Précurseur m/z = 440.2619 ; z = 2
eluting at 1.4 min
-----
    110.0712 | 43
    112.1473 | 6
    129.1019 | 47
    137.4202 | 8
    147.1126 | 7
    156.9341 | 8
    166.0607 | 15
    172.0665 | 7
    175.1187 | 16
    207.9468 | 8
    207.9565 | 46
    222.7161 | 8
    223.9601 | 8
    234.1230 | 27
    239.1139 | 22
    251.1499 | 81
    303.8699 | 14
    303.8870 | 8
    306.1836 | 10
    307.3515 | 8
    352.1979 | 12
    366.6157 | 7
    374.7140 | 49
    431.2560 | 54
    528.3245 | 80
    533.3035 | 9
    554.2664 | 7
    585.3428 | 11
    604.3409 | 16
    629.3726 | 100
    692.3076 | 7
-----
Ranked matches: {"LHTPQKR": 0.65, "something unlisted": 0.35}
Precursor neutral mass: 878.509 Da
Peak labels: y5 at 629.3726; b2 at 251.1499; y4 at 528.3245; p-H2O++ at 431.2560; y6-H2O++ at 374.7140; immonium H at 110.0712; internal-HT at 239.1139; y1 at 175.1187; b3 at 352.1979; y5-H2O++ at 306.1836

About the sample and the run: Sample species: Homo sapiens. Recorded for this sample: material: right atrium biopsy; clinical group: mitral valve regurgitation; fraction: 1. Digestion enzyme: trypsin. Which instrument and fragmentation? Q Exactive and HCD.